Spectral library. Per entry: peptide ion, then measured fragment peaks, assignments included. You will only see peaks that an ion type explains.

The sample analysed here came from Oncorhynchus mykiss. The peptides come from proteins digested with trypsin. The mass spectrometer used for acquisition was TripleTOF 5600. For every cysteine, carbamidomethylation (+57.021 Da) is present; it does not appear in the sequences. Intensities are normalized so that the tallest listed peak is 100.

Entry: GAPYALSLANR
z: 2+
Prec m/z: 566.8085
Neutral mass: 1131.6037
mass  Abund  Annotation
226.115  2  b3
332.162  18  int(APY)
360.201  3  y3
389.177  5  b4
445.241  3  y8-H2O^2
473.286  11  y4
494.264  3  y9-NH3^2
502.779  40  y9^2
532.276  4  int(PYALS)
543.282  2  y5-NH3
545.307  3  a6
560.311  39  y5
573.310  4  b6
673.396  50  y6
727.406  4  y7-NH3
744.432  100  y7
907.501  47  y8
1004.538  10  y9
Certainty: secure, 99%